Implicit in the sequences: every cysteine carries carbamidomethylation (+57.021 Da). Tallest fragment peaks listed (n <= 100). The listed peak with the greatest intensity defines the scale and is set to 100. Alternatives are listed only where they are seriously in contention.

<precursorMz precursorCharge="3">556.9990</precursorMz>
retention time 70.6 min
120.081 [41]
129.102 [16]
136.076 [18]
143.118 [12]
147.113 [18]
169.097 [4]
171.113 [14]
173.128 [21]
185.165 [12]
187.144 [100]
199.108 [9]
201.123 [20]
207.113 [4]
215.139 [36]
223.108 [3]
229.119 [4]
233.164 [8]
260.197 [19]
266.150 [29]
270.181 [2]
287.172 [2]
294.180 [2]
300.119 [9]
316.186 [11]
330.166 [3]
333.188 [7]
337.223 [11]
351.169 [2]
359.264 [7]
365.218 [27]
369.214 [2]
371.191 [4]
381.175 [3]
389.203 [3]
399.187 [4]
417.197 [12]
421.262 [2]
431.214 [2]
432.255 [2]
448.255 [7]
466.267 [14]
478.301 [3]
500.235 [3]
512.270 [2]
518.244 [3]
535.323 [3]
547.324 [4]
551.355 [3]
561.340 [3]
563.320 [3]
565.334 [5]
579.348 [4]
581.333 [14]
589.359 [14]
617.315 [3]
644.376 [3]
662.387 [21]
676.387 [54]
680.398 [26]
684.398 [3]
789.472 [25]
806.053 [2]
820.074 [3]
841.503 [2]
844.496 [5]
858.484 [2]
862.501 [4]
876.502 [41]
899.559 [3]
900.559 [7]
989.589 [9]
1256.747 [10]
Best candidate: TLTPPAVLSLSTEVIK (0.99)
Modifications: none
Theoretical neutral mass: 1667.9709 Da
Measured neutral mass: 1667.975 Da
Peptide ends: one end was not made by the enzyme
Residues whose order the peaks leave open: T1-L2, P5-A6, T12-E13
Peak identities:
a2 187.144
y6 676.387
y8 876.502
b2 215.139
PPA internal 266.150
PPAV internal 365.218
b7 680.398
y7 789.472
b7-H2O 662.387
LS-CO internal 173.128
LS internal 201.123
y2 260.197
y1 147.113
y1-H2O 129.102
AV internal 171.113
b6 581.333
y5 589.359
STEV internal 417.197
AV-CO internal 143.118
b3 316.186
y12 1256.747
y9 989.589
TP internal 199.108
y3 359.264
PPAVLS internal 565.334
PA internal 169.097
EV internal 229.119
b9-H2O 862.501
b6-H2O 563.320
SLST internal 389.203
PPAVL internal 478.301
TEV internal 330.166
LSTE internal 431.214

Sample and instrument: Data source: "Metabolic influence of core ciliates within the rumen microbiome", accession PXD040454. Species sampled: Capra hircus. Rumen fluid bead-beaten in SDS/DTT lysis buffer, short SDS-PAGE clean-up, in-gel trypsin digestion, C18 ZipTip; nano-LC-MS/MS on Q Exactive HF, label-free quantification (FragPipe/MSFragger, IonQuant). The enzyme used for digestion was trypsin. Source instrument: Q Exactive HF.